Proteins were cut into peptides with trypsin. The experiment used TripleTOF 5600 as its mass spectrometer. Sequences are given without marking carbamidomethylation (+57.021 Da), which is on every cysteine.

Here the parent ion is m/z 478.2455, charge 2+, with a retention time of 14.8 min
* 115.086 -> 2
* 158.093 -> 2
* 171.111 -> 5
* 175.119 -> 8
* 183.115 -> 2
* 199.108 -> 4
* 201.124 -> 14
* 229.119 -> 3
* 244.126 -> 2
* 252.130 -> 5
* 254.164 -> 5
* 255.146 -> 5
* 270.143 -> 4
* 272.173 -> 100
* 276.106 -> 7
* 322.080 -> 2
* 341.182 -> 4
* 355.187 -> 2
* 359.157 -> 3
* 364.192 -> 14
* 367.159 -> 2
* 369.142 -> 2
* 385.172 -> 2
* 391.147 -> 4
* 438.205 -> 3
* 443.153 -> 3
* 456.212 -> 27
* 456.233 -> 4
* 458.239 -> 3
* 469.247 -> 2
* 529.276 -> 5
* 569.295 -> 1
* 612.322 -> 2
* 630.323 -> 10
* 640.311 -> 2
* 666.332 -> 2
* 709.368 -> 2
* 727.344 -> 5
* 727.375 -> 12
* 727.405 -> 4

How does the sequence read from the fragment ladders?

Since the precursor at m/z 478.2455 has charge 2+, its neutral mass is 954.476 Da.

y ladder (C-terminus first), start = water + proton (19.018):
y1 175.119: +156.101 = R
y2 272.173: +97.054 = P
y(n) 458.239: +186.066 = a gap that fits W, or A + D, or E + G (order open)
y(n) 529.276: +71.037 = A
y(n) 630.323: +101.047 = T
y(n) 727.375: +97.052 = P
Gap from the last y ion to MH+: 228.11 = a gap that fits D + L/I, or E + V, or M + P (order open)

Stepping through the b ions from the N-terminus, beginning from a proton (1.007):
b2 229.119: +228.112 = a gap that fits D + L/I, or E + V, or M + P (order open)
b(n) 569.295: +340.176 = a gap that this step does not resolve
Taking water and the last b ion from MH+ leaves 368.18 = a gap that this step does not resolve

Joining the ladders at b 569.295 and y 458.239: 71.04 = A
Joining the ladders at b 569.295 and y 272.173: 115.02 = D

Combined: [gap 228.112]PTAADPR. These steps give only the mass of each gap.

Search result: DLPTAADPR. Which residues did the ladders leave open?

The gap of 228.112 is DL, calculated 228.111.
Peptide mass: 954.477 Da (calculated).

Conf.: 99%
Identified fragments: y1 (175.119); y2 (272.173); y4 (458.239); y5 (529.276); y6 (630.323); y7 (727.375); y7^2 (364.192); b2 (229.119); b6 (569.295); y1-NH3 (158.093); y2-H2O (254.164); y2-NH3 (255.146); y7-H2O (709.368); y7-H2O^2 (355.187); a2 (201.124); p-H2O^2 (469.247); int PT (199.108); int PTAA (341.182); int TAAD (359.157); int PTAAD (456.212)